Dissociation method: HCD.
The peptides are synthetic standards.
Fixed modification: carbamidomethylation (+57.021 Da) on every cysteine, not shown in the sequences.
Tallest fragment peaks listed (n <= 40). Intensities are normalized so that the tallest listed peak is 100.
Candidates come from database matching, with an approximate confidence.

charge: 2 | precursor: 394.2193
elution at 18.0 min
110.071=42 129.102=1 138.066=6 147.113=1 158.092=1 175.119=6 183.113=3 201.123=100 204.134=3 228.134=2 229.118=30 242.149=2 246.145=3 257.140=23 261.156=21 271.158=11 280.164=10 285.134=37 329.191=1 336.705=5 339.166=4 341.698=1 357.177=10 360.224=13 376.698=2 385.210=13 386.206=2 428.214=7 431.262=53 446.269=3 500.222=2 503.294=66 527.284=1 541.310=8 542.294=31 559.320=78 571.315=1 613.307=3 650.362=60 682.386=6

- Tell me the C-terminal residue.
  Lysine, i.e. K.

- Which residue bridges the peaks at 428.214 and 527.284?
  Peak-to-peak difference 99.070; matches valine (V), residue mass 99.068.

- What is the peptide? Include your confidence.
  DLQAVGGK
Est. probability: 0.99

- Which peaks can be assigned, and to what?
  129.102,y1-H2O
147.113,y1
201.123,a2
204.134,y2
228.134,AVG internal
229.118,b2
242.149,LQ internal
261.156,y3
280.164,y6(2+)
336.705,y7(2+)
339.166,b3-H2O
357.177,b3
360.224,y4
385.210,precursor-H2O(2+)
428.214,b4
431.262,y5
527.284,b5
542.294,y6-NH3
559.320,y6

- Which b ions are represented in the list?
  b2, b3, b4 and b5.

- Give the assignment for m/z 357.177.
  That peak, m/z 357.177, is b3: the first 3 residues (DLQ), charge 1+.